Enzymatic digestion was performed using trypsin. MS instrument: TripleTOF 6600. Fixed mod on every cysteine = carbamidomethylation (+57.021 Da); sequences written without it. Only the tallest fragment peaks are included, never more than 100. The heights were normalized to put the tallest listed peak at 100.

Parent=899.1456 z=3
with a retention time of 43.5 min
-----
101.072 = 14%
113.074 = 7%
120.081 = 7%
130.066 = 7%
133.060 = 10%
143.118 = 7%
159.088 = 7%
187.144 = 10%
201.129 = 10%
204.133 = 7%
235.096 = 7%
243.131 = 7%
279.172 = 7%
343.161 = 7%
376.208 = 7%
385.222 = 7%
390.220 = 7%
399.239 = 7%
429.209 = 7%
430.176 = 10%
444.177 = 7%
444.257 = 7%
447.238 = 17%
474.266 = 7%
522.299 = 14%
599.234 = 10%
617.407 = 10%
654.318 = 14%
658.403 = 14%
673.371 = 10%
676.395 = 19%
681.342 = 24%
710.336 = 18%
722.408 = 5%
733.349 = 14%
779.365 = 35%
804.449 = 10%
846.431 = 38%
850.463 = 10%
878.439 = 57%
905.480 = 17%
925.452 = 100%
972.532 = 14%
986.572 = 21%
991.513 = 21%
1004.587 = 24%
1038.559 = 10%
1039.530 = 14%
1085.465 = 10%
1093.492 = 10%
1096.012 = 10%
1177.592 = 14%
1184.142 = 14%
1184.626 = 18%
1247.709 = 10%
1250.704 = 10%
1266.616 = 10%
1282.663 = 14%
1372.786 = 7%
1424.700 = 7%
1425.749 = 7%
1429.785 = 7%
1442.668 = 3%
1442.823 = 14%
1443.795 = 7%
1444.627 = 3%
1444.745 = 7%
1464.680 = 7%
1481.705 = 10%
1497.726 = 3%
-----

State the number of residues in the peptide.
26 residues in total.

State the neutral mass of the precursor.
2694.415 Da; that is (m/z − 1.00728) times 3.

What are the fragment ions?
204.133,y(2) +GK
390.220,y(3) +W
447.238,y(4) +G
681.342,y(6) +SF
925.452,y(8) +PF
1038.559,y(9) +L
1266.616,y(11) +NN
1424.700,y(13) +TG
1481.705,y(14) +G
846.431,y(16)²⁺ +PL
1184.142,y(23)²⁺
804.449,b(8)
1004.587,b(10) +TV
1372.786,b(14)
1429.785,b(15) +G
1464.680,y(14)-NH3
1282.663,y(25)-H2O²⁺
986.572,b(10)-H2O
101.072,imm. Q
120.081,imm. F

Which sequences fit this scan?
LSQPPPIATVPLGTGNNLPFSFGWGK, 99%